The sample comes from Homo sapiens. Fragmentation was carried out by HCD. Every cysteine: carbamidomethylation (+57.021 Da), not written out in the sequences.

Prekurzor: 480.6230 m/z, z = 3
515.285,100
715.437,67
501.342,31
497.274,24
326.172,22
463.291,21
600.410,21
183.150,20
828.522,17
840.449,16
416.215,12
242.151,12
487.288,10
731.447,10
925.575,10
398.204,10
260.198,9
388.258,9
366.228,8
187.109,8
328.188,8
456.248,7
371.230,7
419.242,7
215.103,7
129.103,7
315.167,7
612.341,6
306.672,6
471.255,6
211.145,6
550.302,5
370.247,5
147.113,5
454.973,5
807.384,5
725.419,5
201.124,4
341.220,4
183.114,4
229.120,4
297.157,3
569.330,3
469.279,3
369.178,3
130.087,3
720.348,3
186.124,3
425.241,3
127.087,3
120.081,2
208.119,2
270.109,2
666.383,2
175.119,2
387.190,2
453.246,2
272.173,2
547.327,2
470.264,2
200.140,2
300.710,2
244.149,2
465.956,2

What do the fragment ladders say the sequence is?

The neutral mass is 1438.847 Da for the 3+ precursor at m/z 480.6230.

The y series goes from the C-terminus, and its starting value is water plus a proton (19.018):
y1 147.113: +128.095 = K
y2 260.198: +113.085 = L/I
y3 388.258: +128.060 = Q
y4 501.342: +113.084 = L/I
y5 600.410: +99.068 = V
y6 715.437: +115.027 = D
y7 828.522: +113.085 = L/I
y8 925.575: +97.053 = P
Last y -> MH+ (whole peptide): 514.28 = a gap of unknown composition

We read the b series from the N-terminus, starting from a proton (1.007):
b2 186.124: +185.117 = tentatively G + K, order unknown
b3 315.167: +129.043 = E
b4 416.215: +101.048 = T
b5 515.285: +99.070 = V
b6 612.341: +97.056 = P
b7 725.419: +113.078 = L/I
b8 840.449: +115.030 = D

Combined: <185.117>ETVPLDVLQLK. These steps give only the mass of each gap. I and L are not distinguished.

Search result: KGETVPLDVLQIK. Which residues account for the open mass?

Gap 185.117 -> KG (185.116)
The peptide's calculated mass is 1438.840 Da.

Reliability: 99%
Matched peaks: 129.10 (y1-H2O); 130.09 (y1-NH3); 147.11 (y1); 183.11 (int(TV-H2O)); 183.15 (int(PL-CO)); 186.12 (b2); 187.11 (int(DV-CO)); 201.12 (int(TV)); 211.15 (int(PL)); 215.10 (int(DV)); 229.12 (int(LD)); 242.15 (int(LQ)); 260.20 (y2); 297.16 (b3-H2O); 300.71 (y5(2+)); 306.67 (b6(2+)); 315.17 (b3); 326.17 (int(PLD)); 328.19 (int(LDV)); 341.22 (int(VLQ)); 370.25 (y3-H2O); 371.23 (y3-NH3); 387.19 (int(GETV)); 388.26 (y3); 398.20 (b4-H2O); 416.22 (b4); 425.24 (int(VPLD)); 456.25 (int(DVLQ)); 463.29 (y8(2+)); 470.26 (b9(2+)); 487.29 (a5); 497.27 (b5-H2O); 501.34 (y4); 515.29 (b5); 600.41 (y5); 612.34 (b6); 666.38 (int(PLDVLQ)); 715.44 (y6); 725.42 (b7); 828.52 (y7); 840.45 (b8); 925.58 (y8)